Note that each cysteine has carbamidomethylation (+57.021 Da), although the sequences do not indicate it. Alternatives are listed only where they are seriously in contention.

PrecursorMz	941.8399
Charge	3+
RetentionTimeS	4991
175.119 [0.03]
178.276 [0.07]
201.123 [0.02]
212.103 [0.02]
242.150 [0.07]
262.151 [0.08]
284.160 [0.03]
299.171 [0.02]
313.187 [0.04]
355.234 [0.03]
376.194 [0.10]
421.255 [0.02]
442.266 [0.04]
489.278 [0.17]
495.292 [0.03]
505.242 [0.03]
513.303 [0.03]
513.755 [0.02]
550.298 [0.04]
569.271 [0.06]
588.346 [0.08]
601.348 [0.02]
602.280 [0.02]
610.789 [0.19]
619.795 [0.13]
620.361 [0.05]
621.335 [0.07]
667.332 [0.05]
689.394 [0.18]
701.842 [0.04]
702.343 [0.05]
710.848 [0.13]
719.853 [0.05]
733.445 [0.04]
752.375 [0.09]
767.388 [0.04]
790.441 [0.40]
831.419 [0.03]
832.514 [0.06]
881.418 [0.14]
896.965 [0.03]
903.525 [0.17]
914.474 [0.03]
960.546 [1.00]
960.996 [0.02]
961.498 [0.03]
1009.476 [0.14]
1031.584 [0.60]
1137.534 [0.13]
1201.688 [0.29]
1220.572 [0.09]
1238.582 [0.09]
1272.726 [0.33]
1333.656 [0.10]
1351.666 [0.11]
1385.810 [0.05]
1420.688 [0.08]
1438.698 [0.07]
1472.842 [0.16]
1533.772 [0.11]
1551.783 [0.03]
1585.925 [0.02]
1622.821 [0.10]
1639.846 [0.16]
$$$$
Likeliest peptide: VAIHEAMEQQTISIAK[+42.0106]AGITTVLNSR
Match probability: 0.90
PTMs: acetylation on K16
Monoisotopic mass: 2822.4960 Da
Matched intensity: 90%
Backbone bonds with an ion: 22 of 25
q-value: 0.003
Source protein: Minichromosome maintenance protein 5 (MCM5, P29496)
Peak annotations:
y1: 175.119
int(IS): 201.123
int(AK[+42.0106]): 242.150
y2: 262.151
int(K[+42.0106]AG): 299.171
int(AK[+42.0106]A): 313.187
int(IAK[+42.0106]): 355.234
y3: 376.194
b4: 421.255
int(SIAK[+42.0106]): 442.266
y4: 489.278
b9^2: 505.242
b5: 550.298
b10^2: 569.271
y5: 588.346
y11^2: 601.348
b11-H2O^2: 610.789
b11^2: 619.795
b6: 621.335
b12-H2O^2: 667.332
y6: 689.394
b13-H2O^2: 710.848
b13^2: 719.853
b7: 752.375
b14-H2O^2: 767.388
y7: 790.441
b8: 881.418
b16^2: 896.965
y8: 903.525
y9: 960.546
b18^2: 960.996
b18^2 iso1: 961.498
b9: 1009.476
y10: 1031.584
b10: 1137.534
y11: 1201.688
b11-H2O: 1220.572
b11: 1238.582
y12: 1272.726
b12-H2O: 1333.656
b12: 1351.666
y13: 1385.810
b13-H2O: 1420.688
b13: 1438.698
y14: 1472.842
b14-H2O: 1533.772
b14: 1551.783
y15: 1585.925
b15: 1622.821

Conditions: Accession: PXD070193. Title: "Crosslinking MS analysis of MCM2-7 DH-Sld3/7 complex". organism=Saccharomyces cerevisiae. Sample details: run type: fraction series; material: purified MCM2-7 double hexamer-Sld3/Sld7 protein complex; treatment: BS3 crosslinking; dose: 5 mM BS3; extract: tryptic peptides, size exclusion enriched crosslinked peptides; fraction: SEC fraction 8. The sample was digested using trypsin. Source instrument: Orbitrap Fusion Lumos.